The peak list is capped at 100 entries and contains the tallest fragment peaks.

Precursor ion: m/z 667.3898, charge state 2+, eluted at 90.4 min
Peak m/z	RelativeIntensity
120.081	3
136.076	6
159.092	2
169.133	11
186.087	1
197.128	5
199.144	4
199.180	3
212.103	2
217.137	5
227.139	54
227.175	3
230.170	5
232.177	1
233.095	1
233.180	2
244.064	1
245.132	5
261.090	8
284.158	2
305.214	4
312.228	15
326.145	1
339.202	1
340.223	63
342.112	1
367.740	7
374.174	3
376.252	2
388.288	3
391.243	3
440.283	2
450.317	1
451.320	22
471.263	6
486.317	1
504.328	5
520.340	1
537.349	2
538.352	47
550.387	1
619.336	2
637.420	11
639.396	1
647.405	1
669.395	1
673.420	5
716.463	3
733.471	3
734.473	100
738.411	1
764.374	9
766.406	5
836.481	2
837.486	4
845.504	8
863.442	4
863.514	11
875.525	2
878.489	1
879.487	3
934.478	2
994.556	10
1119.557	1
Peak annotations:
m/z 734.473: y4
m/z 340.223: b3
m/z 227.139: b2
m/z 538.352: y2
m/z 451.320: y1
m/z 312.228: a3
m/z 169.133: internal PV-28
m/z 637.420: y3
m/z 863.514: y5
m/z 994.556: y6
m/z 845.504: y5-18
m/z 261.090: internal ME
m/z 367.740: y4^2
m/z 471.263: b4
m/z 217.137: internal IM-28
m/z 245.132: internal IM
m/z 197.128: internal PV
m/z 305.214: intact tag
m/z 199.144: a2
m/z 374.174: internal IME
m/z 227.175: internal LI
m/z 716.463: y4-18
m/z 199.180: internal LI-28
m/z 284.158: internal PVS
m/z 520.340: y2-18
m/z 233.095: internal ME-28
Putative peptide: [Acetyl]-ALIMEPVSK[TMTpro] (99%)
PTMs: acetylation on the N-terminus and a TMTpro tag on K9; Elemental formula: C54[13C]7H105N11[15N]2O17S; Theoretical neutral mass: 1332.7648 Da; Precursor mass error: +0.2 ppm; Matched intensity: 81%; Bond coverage: 7 of 8; From protein: Connector enhancer of kinase suppressor of ras 2 (Cnksr2, Q9Z1T4); Protein positions: 2-10; Order not shown by the fragments: A1-L2

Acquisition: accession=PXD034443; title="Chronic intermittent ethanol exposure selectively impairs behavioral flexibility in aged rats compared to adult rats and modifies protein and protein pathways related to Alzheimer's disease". The sample material stems from Rattus norvegicus. Sample conditions: material: hippocampus; time: young adult (8 weeks old at start); tmt mix: ethanol gavage and water gavage rats; fraction: 24. Protease for the digest: trypsin. MS/MS acquired on Q Exactive HF.